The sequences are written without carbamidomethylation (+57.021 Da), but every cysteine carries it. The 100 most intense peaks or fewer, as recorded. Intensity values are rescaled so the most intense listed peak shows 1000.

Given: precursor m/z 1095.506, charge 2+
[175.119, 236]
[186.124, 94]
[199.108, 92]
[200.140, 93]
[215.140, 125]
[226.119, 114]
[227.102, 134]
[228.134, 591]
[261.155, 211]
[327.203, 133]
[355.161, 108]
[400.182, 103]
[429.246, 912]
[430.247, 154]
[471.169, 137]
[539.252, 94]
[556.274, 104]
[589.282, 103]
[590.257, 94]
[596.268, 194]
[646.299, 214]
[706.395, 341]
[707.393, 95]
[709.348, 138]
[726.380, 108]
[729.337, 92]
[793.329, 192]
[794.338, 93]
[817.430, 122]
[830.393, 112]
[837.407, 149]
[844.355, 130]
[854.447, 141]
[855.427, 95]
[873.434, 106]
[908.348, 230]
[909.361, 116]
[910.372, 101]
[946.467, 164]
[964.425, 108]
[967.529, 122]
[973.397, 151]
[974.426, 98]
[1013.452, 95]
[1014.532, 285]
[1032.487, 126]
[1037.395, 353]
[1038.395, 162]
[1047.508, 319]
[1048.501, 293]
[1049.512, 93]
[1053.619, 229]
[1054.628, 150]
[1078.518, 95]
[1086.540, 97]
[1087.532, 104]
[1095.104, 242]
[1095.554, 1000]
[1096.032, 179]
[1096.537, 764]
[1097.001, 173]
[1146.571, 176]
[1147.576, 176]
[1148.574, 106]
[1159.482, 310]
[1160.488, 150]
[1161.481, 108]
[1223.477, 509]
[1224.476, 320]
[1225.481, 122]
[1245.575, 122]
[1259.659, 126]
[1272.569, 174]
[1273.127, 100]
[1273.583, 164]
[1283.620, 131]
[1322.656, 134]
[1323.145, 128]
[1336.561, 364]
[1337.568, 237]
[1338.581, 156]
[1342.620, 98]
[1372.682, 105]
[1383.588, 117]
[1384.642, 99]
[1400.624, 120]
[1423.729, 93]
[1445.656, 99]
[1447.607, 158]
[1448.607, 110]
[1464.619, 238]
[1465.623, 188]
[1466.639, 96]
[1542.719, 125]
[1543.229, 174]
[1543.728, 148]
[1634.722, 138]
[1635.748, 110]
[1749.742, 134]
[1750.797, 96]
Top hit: LNVNDGLQLWEDM[+15.9949]GCPANK
Estimated probability: 0.99
Runners-up: none found
Molecular formula: C92H144N26O32S2
Explained intensity: 47%
Backbone bonds with an ion: 14 of 18
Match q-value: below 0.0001
Protein match: chitinase (100117528, A0A7M7H4J2)
Protein positions: 250-268
Interpreted peaks:
429.246,y4
228.134,b2
1223.477,y10
1336.561,y11
1037.395,y9
1224.476,y10 isotope
1159.482,y10-CH4SO
1464.619,y12
1337.568,y11 isotope
908.348,y8
646.299,y6
261.155,y2
596.268,b6-NH3
793.329,y7
1465.623,y12 isotope
1272.569,y11-CH4SO
1273.583,y11-CH4SO isotope
1038.395,y9 isotope
1447.607,y12-NH3
1338.581,y11 2nd isotope
430.247,y4 isotope
973.397,y9-CH4SO
1160.488,y10-CH4SO isotope
837.407,b8-NH3
854.447,b8
709.348,b7-NH3
1634.722,y14
1749.742,y15
327.203,b3
844.355,y8-CH4SO
1225.481,y10 2nd isotope
967.529,b9
1400.624,y12-CH4SO
1448.607,y12-NH3 isotope
726.380,b7
556.274,b5
400.182,NDGL internal
589.282,y5
539.252,b5-NH3
200.140,a2
794.338,y7 isotope
729.337,y7-CH4SO

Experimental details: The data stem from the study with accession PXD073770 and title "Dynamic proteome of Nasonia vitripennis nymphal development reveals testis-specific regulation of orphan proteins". The sample was obtained from Nasonia vitripennis. Digested with trypsin. Acquisition was done on Q Exactive HF.